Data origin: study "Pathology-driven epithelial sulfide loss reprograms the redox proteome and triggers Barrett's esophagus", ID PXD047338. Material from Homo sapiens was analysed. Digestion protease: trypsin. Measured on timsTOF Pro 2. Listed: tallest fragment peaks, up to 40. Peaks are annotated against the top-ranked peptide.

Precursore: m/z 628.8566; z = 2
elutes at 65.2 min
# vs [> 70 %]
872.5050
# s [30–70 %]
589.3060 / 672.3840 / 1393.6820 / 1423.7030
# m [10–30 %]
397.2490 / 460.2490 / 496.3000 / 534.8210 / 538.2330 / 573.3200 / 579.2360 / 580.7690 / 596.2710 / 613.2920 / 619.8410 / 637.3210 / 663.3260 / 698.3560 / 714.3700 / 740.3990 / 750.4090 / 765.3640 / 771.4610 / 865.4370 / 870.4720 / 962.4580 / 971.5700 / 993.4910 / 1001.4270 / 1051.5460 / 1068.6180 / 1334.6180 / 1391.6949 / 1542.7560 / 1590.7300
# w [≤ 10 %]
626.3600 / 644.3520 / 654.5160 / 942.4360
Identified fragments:
ion	m/z
y4	460.2490
y10^2	534.8210
y5	573.3200
prec-18^2	619.8410
y6	672.3840
y7	771.4610
y8	872.5050
y9	971.5700
y10	1068.6180
Proposed peptide: STPVTVVLPDTK - confident
Modifications: none
Chemical formula: C56H97N13O19
Error: -3.0 ppm
Matched intensity: 35%
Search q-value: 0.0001
Source protein: 116 kDa U5 small nuclear ribonucleoprotein component (EFTUD2, Q15029)
Location: 183-194
Observed mass: 1255.699 Da